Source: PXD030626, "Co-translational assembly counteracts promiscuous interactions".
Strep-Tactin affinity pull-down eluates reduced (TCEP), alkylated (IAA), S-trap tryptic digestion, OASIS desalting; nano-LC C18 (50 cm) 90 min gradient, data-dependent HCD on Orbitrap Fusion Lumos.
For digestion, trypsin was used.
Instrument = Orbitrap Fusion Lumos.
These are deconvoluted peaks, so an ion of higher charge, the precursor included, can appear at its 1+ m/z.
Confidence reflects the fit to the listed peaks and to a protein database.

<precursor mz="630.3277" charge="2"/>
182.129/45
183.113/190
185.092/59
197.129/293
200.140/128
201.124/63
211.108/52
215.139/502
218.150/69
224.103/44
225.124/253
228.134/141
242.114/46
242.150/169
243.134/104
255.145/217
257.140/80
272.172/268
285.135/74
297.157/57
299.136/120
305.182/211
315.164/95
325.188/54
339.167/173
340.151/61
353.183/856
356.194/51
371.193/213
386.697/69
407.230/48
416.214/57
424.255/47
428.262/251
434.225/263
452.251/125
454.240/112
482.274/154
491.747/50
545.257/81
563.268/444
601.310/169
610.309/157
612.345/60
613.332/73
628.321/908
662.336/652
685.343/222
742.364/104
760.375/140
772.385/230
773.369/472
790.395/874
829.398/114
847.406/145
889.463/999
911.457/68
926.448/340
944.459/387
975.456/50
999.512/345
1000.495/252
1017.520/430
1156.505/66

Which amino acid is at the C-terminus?
Lysine [K].

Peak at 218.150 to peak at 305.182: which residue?
For a gap of 87.032, the match is serine (S), with residue mass 87.032.

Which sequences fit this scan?
* ELQVQVEESAK - very high

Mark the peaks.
{"200.140": "y2-H2O", "201.124": "y2-NH3", "215.139": "a2", "218.150": "y2", "225.124": "b2-H2O", "228.134": "int. QV", "242.150": "int. LQ", "243.134": "b2", "305.182": "y3", "353.183": "b3-H2O", "356.194": "int. QVQ", "371.193": "b3", "386.697": "y7-H2O 2+", "416.214": "y4-H2O", "434.225": "y4", "452.251": "b4-H2O", "545.257": "y5-H2O", "563.268": "y5", "662.336": "y6", "772.385": "y7-H2O", "773.369": "y7-NH3", "790.395": "y7", "889.463": "y8", "999.512": "y9-H2O", "1000.495": "y9-NH3", "1017.520": "y9"}

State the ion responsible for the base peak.
Ion y8 is the peak at m/z 889.463: the last 8 residues (VQVEESAK), charge 1+.

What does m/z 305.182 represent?
m/z 305.182, ion y3, the last 3 residues (SAK), charge 1+.

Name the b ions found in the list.
b2 and b3.

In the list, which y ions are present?
y2, y3, y4, y5, y6, y7, y8 and y9.